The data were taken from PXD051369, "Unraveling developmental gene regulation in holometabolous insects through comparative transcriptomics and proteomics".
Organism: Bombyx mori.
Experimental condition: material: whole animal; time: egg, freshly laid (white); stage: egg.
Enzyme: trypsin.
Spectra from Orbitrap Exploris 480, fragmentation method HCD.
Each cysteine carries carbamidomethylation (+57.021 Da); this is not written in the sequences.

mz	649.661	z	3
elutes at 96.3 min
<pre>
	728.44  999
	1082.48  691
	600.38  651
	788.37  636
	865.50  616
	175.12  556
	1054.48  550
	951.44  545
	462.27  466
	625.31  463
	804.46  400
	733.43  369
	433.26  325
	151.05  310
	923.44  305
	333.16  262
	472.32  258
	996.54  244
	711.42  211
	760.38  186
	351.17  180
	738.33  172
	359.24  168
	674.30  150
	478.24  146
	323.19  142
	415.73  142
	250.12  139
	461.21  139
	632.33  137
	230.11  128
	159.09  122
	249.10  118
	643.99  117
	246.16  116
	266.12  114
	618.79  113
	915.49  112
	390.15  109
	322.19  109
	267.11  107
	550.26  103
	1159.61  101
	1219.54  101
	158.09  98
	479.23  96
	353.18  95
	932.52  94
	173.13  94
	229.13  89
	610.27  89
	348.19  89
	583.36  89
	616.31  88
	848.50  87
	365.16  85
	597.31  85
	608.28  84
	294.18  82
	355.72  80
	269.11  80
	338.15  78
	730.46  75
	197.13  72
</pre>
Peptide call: RGELFYYMHQQIIAR and a sodium ion in place of a proton (+21.982 Da), position not fixed by the fragments, very likely, 90%
Precursor neutral mass: 1945.961 Da
Matched peaks: y1-NH3 158.09; y1 175.12; y2-NH3 229.13; y2 246.16; int. HQ 266.12; int. MH 269.11; y3 359.24; b3 365.16; y7++ 433.26; b4-NH3 461.21; y4 472.32; b4 478.24; y5-NH3 583.36; a5 597.31; y5 600.38; b5-NH3 608.28; b9++ 610.27; b5 625.31; precursor-NH3+++ 643.99; b10++ 674.30; y6-NH3 711.42; y6 728.44; b11++ 738.33; a6 760.38; b6 788.37; y7 865.50; a7 923.44; b7 951.44; y8 996.54; a8 1054.48; b8 1082.48; y9 1159.61; b9 1219.54